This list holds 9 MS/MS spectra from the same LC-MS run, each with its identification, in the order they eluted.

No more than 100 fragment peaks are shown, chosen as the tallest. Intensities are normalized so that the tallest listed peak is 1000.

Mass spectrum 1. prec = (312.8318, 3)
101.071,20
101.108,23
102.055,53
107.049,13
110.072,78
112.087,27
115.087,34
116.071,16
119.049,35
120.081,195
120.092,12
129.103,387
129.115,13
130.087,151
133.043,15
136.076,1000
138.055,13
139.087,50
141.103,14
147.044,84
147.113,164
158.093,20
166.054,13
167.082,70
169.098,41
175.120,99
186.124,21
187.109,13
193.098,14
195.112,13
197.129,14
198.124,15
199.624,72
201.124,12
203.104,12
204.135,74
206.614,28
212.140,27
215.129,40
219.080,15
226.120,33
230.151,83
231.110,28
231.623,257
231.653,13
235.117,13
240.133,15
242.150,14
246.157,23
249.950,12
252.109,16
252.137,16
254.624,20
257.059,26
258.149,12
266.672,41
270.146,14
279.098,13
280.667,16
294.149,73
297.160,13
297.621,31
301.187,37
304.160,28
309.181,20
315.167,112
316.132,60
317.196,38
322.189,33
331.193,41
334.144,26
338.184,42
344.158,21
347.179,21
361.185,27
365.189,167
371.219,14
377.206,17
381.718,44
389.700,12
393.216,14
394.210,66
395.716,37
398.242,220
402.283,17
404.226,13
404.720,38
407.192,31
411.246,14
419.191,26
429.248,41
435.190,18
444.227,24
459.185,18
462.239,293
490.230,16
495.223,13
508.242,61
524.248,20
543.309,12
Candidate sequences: {"TKYDPQGK": "strong, 95%"}
Bonds covered: 5 of 7
Residues the ladder does not order: T1-K2, P5-Q6
Assigned peaks: 147.113 [y(1)], 204.135 [y(2)], 429.248 [y(4)], 215.129 [y(4)²⁺], 230.151 [b(2)], 393.216 [b(3)], 508.242 [b(4)], 254.624 [b(4)²⁺], 129.103 [y(1)-H2O], 130.087 [y(1)-NH3], 186.124 [y(2)-H2O], 187.109 [y(2)-NH3], 315.167 [y(3)-NH3], 206.614 [y(4)-NH3²⁺], 212.140 [b(2)-H2O], 490.230 [b(4)-H2O], 294.149 [b(5)-H2O²⁺], 407.192 [int. KYD], 101.071 [Imm-Q], 101.108 [Imm-K], 136.076 [Imm-Y]

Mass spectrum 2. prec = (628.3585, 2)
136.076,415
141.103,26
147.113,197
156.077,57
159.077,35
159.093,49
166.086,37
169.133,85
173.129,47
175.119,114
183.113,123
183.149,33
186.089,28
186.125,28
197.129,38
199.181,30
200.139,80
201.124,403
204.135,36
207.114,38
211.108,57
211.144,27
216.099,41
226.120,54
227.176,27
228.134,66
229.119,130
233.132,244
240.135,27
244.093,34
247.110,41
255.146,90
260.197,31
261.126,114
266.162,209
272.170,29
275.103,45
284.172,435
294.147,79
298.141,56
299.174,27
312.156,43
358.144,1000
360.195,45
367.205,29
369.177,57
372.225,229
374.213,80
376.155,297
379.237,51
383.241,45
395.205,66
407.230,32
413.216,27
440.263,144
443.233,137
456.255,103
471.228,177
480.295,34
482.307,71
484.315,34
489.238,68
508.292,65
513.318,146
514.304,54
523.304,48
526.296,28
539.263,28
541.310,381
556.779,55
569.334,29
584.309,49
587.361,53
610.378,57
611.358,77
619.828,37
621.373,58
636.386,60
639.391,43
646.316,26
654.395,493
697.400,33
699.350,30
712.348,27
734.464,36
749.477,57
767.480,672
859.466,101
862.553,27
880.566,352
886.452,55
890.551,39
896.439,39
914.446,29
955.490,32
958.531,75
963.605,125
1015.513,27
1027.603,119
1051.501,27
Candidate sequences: {"EVM[Oxidation]ILITGVHK": "very strong, 99%"}
Bonds covered: 9 of 10
Residues the ladder does not order: E1-V2
Assigned peaks: 147.113 [y(1)], 284.172 [y(2)], 383.241 [y(3)], 440.263 [y(4)], 541.310 [y(5)], 654.395 [y(6)], 767.480 [y(7)], 880.566 [y(8)], 1027.603 [y(9)], 514.304 [y(9)²⁺], 229.119 [b(2)], 376.155 [b(3)], 489.238 [b(4)], 266.162 [y(2)-H2O], 523.304 [y(5)-H2O], 636.386 [y(6)-H2O], 862.553 [y(8)-H2O], 963.605 [y(9)-CH4SO], 482.307 [y(9)-CH4SO²⁺], 211.108 [b(2)-H2O], 312.156 [b(3)-CH4SO], 358.144 [b(3)-H2O], 471.228 [b(4)-H2O], 584.309 [b(5)-H2O], 697.400 [b(6)-H2O], 201.124 [a(2)], 159.077 [int. TG], 199.181 [int. IL-CO], 227.176 [int. IL], 233.132 [int. M[Oxidation]I-CO], 247.110 [int. VM[Oxidation]], 261.126 [int. M[Oxidation]I], 360.195 [int. VM[Oxidation]I], 374.213 [int. M[Oxidation]IL], 395.205 [int. TGVH]

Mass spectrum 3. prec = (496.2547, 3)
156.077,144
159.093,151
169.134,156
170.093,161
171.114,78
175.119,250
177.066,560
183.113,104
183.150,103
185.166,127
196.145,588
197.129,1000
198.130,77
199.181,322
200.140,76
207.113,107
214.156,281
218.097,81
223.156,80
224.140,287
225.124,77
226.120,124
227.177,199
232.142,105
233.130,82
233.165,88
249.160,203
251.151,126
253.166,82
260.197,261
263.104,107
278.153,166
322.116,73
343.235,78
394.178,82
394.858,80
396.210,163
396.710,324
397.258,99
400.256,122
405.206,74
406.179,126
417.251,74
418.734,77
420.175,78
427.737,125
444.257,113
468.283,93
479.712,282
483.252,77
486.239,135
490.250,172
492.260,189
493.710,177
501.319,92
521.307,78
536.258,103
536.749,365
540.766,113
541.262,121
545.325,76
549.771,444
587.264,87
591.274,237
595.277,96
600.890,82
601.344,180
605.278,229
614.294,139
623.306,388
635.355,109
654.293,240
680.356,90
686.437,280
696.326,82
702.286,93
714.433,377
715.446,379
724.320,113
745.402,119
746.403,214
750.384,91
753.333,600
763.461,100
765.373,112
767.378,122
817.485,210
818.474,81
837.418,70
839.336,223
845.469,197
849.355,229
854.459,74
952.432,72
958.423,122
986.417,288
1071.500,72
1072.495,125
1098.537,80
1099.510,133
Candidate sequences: {"QLFDEWRDHIK": "very strong, 99%"}
Bonds covered: 6 of 10
Residues the ladder does not order: Q1-L2, W6-D8, I10-K11
Assigned peaks: 260.197 [y(2)], 397.258 [y(3)], 854.459 [y(6)], 427.737 [y(6)²⁺], 492.260 [y(7)²⁺], 1098.537 [y(8)], 549.771 [y(8)²⁺], 623.306 [y(9)²⁺], 418.734 [y(6)-H2O²⁺], 483.252 [y(7)-H2O²⁺], 540.766 [y(8)-H2O²⁺], 541.262 [y(8)-NH3²⁺], 614.294 [y(9)-H2O²⁺], 224.140 [b(2)-H2O], 225.124 [b(2)-NH3], 486.239 [b(4)-H2O], 1072.495 [b(8)-H2O], 536.749 [b(8)-H2O²⁺], 605.278 [b(9)-H2O²⁺], 214.156 [a(2)], 490.250 [precursor-H2O³⁺], 595.277 [int. WRDH], 159.093 [Imm-W]

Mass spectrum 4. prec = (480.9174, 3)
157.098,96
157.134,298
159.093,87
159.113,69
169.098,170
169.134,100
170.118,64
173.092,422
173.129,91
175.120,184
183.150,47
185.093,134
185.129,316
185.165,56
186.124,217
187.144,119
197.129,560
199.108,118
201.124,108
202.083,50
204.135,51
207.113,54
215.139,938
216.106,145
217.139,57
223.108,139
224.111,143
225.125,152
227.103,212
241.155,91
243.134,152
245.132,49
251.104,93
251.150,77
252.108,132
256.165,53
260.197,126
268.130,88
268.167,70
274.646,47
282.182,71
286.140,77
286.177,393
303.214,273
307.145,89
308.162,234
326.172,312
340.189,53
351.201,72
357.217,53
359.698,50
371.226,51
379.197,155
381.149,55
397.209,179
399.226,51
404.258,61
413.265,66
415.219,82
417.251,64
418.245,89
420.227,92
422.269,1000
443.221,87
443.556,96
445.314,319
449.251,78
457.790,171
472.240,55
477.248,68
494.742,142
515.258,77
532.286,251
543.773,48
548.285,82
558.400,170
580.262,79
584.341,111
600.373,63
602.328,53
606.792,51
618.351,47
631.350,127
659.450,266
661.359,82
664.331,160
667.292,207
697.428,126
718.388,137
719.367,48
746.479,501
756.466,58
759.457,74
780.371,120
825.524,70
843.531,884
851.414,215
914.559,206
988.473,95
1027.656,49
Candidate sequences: {"LPELHALSC[Carbamidomethyl]C[Carbamidomethyl]LK": "strong, 90%"}
Bonds covered: 9 of 11
Residues the ladder does not order: P2-E3, L11-K12
Assigned peaks: 260.197 [y(2)], 420.227 [y(3)], 580.262 [y(4)], 667.292 [y(5)], 780.371 [y(6)], 851.414 [y(7)], 988.473 [y(8)], 494.742 [y(8)²⁺], 664.331 [y(11)²⁺], 443.221 [y(11)³⁺], 340.189 [b(3)], 661.359 [b(6)], 606.792 [y(10)-H2O²⁺], 183.150 [a(2)], 443.556 [y(11)³⁺ isotope]

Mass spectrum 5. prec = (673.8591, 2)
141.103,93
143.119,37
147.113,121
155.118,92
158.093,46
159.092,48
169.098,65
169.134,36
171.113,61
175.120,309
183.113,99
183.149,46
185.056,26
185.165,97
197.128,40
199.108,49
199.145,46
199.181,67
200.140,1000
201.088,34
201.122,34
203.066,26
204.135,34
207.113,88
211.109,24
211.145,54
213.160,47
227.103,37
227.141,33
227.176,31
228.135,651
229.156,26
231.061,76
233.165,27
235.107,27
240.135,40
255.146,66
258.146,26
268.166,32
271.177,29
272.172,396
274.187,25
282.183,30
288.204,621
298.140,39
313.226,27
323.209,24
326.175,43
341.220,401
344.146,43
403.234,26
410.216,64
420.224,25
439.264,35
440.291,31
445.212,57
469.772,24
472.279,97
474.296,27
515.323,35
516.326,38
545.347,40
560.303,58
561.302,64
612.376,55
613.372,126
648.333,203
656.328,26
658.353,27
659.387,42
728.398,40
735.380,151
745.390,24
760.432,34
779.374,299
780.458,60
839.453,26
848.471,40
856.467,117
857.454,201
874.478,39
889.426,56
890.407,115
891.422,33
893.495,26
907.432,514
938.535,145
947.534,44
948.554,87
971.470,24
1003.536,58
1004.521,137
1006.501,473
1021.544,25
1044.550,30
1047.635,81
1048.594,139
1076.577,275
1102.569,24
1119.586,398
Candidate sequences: {"NILVQMSSADIR": "very strong, 99%"}
Bonds covered: 9 of 11
Residues the ladder does not order: N1-I2, S8-A9
Assigned peaks: 175.120 [y(1)], 288.204 [y(2)], 403.234 [y(3)], 561.302 [y(5)], 648.333 [y(6)], 779.374 [y(7)], 907.432 [y(8)], 1006.501 [y(9)], 1119.586 [y(10)], 560.303 [y(10)²⁺], 228.135 [b(2)], 341.220 [b(3)], 440.291 [b(4)], 158.093 [y(1)-NH3], 271.177 [y(2)-NH3], 889.426 [y(8)-H2O], 890.407 [y(8)-NH3], 445.212 [y(8)-H2O²⁺], 1102.569 [y(10)-NH3], 211.109 [b(2)-NH3], 323.209 [b(3)-H2O], 200.140 [a(2)], 313.226 [a(3)], 185.165 [int. LV-CO], 199.181 [int. IL-CO], 213.160 [int. LV], 227.176 [int. IL]

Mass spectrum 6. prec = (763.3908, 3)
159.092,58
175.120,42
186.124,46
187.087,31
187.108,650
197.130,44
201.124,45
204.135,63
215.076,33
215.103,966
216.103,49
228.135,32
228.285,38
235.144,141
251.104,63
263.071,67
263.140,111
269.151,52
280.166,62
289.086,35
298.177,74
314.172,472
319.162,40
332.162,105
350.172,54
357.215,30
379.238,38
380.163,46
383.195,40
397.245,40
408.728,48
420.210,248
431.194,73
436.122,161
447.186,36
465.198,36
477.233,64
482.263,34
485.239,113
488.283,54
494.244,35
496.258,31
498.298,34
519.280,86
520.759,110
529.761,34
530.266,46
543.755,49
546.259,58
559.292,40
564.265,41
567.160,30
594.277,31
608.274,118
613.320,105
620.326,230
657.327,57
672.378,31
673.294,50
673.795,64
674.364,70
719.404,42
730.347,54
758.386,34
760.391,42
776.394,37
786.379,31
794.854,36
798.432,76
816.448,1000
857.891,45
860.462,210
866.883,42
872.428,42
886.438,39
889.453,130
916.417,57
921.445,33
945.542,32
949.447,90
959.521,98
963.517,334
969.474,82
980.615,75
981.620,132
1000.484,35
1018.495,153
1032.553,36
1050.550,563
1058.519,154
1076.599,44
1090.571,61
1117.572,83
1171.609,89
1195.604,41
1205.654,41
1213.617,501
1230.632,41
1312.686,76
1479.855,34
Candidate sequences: {"IPYPADTQTALVESQWNQVK": "strong, 90%"}
Bonds covered: 9 of 19
Residues the ladder does not order: I1-D6, T9-A10, S14-Q15, N17-K20
Assigned peaks: 488.283 [y(4)], 674.364 [y(5)], 889.453 [y(7)], 1018.495 [y(8)], 1117.572 [y(9)], 559.292 [y(9)²⁺], 1230.632 [y(10)], 657.327 [b(6)], 758.386 [b(7)], 886.438 [b(8)], 1058.519 [b(10)], 1171.609 [b(11)], 357.215 [y(3)-NH3], 872.428 [y(7)-NH3], 1000.484 [y(8)-H2O], 1213.617 [y(10)-NH3], 969.474 [b(9)-H2O], 159.092 [Imm-W]
Likely also present: TREGNDLYHEMIESGVISLK (3+), giving 673.294 [b(6)], 786.379 [b(7)], 949.447 [b(8)], 1076.599 [y(10)], 1205.654 [y(11)]

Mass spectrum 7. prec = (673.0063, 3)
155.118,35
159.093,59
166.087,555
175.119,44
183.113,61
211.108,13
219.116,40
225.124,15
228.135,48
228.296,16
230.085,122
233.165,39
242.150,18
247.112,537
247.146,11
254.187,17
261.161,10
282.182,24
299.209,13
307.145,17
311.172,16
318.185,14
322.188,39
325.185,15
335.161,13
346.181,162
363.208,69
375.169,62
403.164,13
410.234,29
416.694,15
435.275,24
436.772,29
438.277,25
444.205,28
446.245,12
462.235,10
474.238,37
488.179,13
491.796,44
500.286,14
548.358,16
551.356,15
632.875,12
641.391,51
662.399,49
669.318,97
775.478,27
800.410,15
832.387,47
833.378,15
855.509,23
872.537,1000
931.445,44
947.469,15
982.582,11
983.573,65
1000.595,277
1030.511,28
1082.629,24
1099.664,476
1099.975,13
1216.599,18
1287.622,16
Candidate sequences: {"LQGNGFLAWVVYPQHC[Carbamidomethyl]K": "strong, 90%"}
Bonds covered: 9 of 16
Residues the ladder does not order: L1-Q2, G3-L7, P13-Q14, C16-K17
Assigned peaks: 307.145 [y(2)], 444.205 [y(3)], 669.318 [y(5)], 335.161 [y(5)²⁺], 832.387 [y(6)], 416.694 [y(6)²⁺], 931.445 [y(7)], 1030.511 [y(8)], 1216.599 [y(9)], 1287.622 [y(10)], 242.150 [b(2)], 225.124 [b(2)-NH3], 159.093 [Imm-W]
Likely also present: VM[Oxidation]VQPINLIFR (2+), giving 175.119 [y(1)], 247.112 [b(2)], 322.188 [y(2)], 346.181 [b(3)], 435.275 [y(3)], 474.238 [b(4)], 548.358 [y(4)], 662.399 [y(5)], 872.537 [y(7)], 1000.595 [y(8)], 1099.664 [y(9)]

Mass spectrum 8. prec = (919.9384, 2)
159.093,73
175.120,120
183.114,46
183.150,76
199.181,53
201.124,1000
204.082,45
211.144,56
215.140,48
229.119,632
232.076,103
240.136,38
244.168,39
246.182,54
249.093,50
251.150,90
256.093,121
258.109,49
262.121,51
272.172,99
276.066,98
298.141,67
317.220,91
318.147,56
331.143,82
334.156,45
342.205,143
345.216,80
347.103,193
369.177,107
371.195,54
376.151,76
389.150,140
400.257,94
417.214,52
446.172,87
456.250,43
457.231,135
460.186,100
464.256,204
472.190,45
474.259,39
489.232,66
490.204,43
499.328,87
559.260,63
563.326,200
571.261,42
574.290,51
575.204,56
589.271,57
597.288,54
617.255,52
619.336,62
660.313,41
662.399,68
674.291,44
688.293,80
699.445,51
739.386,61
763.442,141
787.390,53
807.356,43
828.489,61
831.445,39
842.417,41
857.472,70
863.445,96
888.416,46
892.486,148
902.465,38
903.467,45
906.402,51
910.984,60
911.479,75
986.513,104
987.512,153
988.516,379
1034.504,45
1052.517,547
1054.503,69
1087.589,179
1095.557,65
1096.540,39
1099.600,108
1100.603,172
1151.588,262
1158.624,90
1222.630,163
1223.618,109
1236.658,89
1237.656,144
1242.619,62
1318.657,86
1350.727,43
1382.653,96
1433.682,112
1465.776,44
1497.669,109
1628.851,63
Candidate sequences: {"DILDC[Carbamidomethyl]AVC[Carbamidomethyl]ETVVM[Oxidation]AVK": "very strong, 99%"}
Bonds covered: 13 of 15
Residues the ladder does not order: D1-I2, V15-K16
Assigned peaks: 246.182 [y(2)], 317.220 [y(3)], 464.256 [y(4)], 563.326 [y(5)], 662.399 [y(6)], 763.442 [y(7)], 892.486 [y(8)], 1052.517 [y(9)], 1151.588 [y(10)], 1222.630 [y(11)], 1382.653 [y(12)], 1497.669 [y(13)], 229.119 [b(2)], 342.205 [b(3)], 457.231 [b(4)], 400.257 [y(4)-CH4SO], 499.328 [y(5)-CH4SO], 699.445 [y(7)-CH4SO], 828.489 [y(8)-CH4SO], 988.516 [y(9)-CH4SO], 1034.504 [y(9)-H2O], 1087.589 [y(10)-CH4SO], 1158.624 [y(11)-CH4SO], 1318.657 [y(12)-CH4SO], 1433.682 [y(13)-CH4SO], 201.124 [a(2)], 204.082 [int. C[Carbamidomethyl]A-CO], 232.076 [int. C[Carbamidomethyl]A], 276.066 [int. DC[Carbamidomethyl]], 318.147 [int. VM[Oxidation]A], 331.143 [int. C[Carbamidomethyl]AV], 347.103 [int. DC[Carbamidomethyl]A], 389.150 [int. LDC[Carbamidomethyl]], 446.172 [int. DC[Carbamidomethyl]AV], 460.186 [int. LDC[Carbamidomethyl]A]

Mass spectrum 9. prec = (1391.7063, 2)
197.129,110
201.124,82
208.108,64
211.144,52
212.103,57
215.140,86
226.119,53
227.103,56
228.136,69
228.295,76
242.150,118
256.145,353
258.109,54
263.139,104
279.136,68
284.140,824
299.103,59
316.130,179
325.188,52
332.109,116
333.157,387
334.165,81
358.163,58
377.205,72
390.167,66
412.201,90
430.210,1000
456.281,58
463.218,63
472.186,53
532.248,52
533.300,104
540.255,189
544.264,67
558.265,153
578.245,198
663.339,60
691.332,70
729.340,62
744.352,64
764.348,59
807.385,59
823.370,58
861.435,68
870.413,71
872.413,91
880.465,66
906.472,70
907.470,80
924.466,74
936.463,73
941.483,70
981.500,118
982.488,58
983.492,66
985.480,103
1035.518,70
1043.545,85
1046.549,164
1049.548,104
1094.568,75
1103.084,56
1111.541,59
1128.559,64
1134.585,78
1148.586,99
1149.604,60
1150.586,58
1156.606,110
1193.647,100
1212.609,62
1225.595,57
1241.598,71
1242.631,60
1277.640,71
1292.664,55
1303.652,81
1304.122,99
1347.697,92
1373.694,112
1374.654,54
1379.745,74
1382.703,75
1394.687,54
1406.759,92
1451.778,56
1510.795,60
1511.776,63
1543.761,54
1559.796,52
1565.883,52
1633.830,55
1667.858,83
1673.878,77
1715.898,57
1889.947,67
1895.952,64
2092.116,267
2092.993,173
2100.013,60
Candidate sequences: {"YGIEDIPVDLC[Carbamidomethyl]THLIYSFIGVTEK": "strong, 90%"}
Bonds covered: 11 of 23
Residues the ladder does not order: Y1-E4, P7-V8, D9-L10, C11-T12, H13-L14, S17-I19, G20-V21, T22-K24
Assigned peaks: 377.205 [y(3)], 533.300 [y(5)], 880.465 [y(8)], 1043.545 [y(9)], 1156.606 [y(10)], 1406.759 [y(12)], 1667.858 [y(14)], 1895.952 [y(16)], 2092.116 [y(18)], 1046.549 [y(18)²⁺], 1103.084 [y(19)²⁺], 463.218 [b(4)], 578.245 [b(5)], 691.332 [b(6)], 1094.568 [y(19)-NH3²⁺], 861.435 [b(15)-H2O²⁺], 663.339 [a(6)], 1382.703 [precursor-H2O²⁺]

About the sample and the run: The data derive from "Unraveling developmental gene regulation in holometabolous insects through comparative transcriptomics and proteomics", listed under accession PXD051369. Sample species: Bombyx mori. The sample: material: whole animal; time: pupa, day 3 post-pupation; stage: pupa. Proteolytic enzyme: trypsin. Spectra were acquired by HCD fragmentation; the instrument was Orbitrap Exploris 480.